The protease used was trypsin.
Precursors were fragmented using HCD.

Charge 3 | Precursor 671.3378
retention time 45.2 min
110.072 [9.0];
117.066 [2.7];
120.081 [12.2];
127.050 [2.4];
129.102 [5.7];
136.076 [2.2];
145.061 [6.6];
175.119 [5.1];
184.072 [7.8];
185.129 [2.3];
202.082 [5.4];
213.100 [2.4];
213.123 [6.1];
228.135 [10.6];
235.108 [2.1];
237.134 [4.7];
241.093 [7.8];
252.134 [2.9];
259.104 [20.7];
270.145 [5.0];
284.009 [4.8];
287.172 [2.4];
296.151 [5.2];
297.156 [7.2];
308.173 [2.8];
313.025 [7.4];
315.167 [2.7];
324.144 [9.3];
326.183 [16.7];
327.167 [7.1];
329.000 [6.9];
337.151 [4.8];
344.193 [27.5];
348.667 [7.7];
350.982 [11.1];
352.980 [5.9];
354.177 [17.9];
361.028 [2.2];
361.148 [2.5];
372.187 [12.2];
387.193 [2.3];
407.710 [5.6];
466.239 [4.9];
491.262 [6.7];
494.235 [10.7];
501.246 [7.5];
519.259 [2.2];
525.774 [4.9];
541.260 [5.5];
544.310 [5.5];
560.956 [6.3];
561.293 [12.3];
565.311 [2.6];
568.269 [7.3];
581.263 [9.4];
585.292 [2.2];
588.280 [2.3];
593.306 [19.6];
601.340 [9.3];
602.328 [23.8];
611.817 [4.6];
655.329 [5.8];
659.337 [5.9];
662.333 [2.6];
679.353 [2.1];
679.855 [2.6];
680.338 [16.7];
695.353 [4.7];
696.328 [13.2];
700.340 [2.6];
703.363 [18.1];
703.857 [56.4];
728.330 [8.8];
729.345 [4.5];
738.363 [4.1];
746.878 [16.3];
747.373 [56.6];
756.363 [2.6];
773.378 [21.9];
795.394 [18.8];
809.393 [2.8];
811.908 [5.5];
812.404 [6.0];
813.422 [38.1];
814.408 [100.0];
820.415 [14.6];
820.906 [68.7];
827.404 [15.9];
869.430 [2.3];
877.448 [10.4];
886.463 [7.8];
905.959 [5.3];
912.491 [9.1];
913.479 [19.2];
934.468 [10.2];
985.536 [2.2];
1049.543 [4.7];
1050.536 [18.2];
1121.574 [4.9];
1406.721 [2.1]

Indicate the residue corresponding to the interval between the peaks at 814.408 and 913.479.
Gap: 99.071 | Match: valine (V) | Residue mass: 99.068

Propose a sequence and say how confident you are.
GSGGLFSPSTAHVPDGALGQ(deam)R
P(correct): 90%
Not ruled out: none

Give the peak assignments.
| m/z | ion |
|---|---|
| 110.072 | immonium H |
| 117.066 | a2 |
| 120.081 | immonium F |
| 127.050 | b2-H2O |
| 145.061 | b2 |
| 175.119 | y1 |
| 184.072 | b3-H2O |
| 185.129 | int AL |
| 202.082 | b3 |
| 228.135 | int GGL |
| 235.108 | int FS |
| 237.134 | int HV |
| 241.093 | b4-H2O |
| 259.104 | b4 |
| 308.173 | int AHV |
| 315.167 | int SGGL |
| 344.193 | a5 |
| 354.177 | b5-H2O |
| 372.187 | b5 |
| 407.710 | y8++ |
| 491.262 | a6 |
| 494.235 | int PSTAH |
| 501.246 | b6-H2O |
| 519.259 | b6 |
| 525.774 | y10++ |
| 541.260 | b12-H2O++ |
| 561.293 | y11++ |
| 588.280 | b7-H2O |
| 593.306 | int PSTAHV |
| 602.328 | y6 |
| 611.817 | y12++ |
| 655.329 | y13++ |
| 695.353 | y14-NH3++ |
| 703.857 | y14++ |
| 738.363 | y15-H2O++ |
| 747.373 | y15++ |
| 811.908 | y16-H2O++ |
| 812.404 | y16-NH3++ |
| 814.408 | y8 |
| 820.906 | y16++ |
| 877.448 | y17++ |
| 905.959 | y18++ |
| 913.479 | y9 |
| 934.468 | y19++ |
| 1050.536 | y10 |
| 1121.574 | y11 |
| 1406.721 | y14 |

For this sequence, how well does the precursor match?
The error is +7.8 ppm relative to the theoretical m/z of 671.3326.

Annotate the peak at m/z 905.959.
m/z: 905.959 | Ion: y18++ | Description: the last 18 residues (GLFSPSTAHVPDGALGQR), charge 2+

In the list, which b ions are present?
b2, b3, b4, b5 and b6.